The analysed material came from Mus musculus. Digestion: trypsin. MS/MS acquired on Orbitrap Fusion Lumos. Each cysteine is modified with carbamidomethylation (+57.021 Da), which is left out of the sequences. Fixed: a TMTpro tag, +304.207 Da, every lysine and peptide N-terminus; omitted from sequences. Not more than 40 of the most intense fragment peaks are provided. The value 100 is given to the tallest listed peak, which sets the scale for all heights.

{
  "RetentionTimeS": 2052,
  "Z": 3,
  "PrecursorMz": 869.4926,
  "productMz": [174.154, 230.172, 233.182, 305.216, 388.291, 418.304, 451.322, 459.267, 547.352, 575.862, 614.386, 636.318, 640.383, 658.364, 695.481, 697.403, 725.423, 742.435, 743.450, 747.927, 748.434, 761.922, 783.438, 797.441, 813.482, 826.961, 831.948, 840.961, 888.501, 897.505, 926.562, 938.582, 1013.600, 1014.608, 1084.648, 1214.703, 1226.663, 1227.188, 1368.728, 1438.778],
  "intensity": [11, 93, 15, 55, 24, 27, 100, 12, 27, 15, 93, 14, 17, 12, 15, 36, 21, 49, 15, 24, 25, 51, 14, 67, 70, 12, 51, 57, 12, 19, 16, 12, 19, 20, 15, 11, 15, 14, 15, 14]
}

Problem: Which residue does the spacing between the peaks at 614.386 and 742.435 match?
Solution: Spacing 128.049 -> glutamine (Q), residue mass 128.059.

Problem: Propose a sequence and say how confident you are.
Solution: LKNEGENEASLAQYK
Conf.: 0.99

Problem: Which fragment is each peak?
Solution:
| m/z | ion |
|---|---|
| 305.216 | intact tag |
| 418.304 | b1 |
| 451.322 | y1 |
| 547.352 | b4(2+) |
| 575.862 | b5(2+) |
| 614.386 | y2 |
| 640.383 | b6(2+) |
| 697.403 | b7(2+) |
| 725.423 | y3-17 |
| 742.435 | y3 |
| 761.922 | b8(2+) |
| 797.441 | b9(2+) |
| 813.482 | y4 |
| 831.948 | b10-18(2+) |
| 840.961 | b10(2+) |
| 888.501 | b11-18(2+) |
| 897.505 | b11(2+) |
| 926.562 | y5 |
| 1013.600 | y6 |
| 1014.608 | y6 M+1 |
| 1084.648 | y7 |
| 1438.778 | y10-18 |

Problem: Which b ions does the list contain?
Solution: b1, b4, b5, b6, b7, b8, b9, b10 and b11.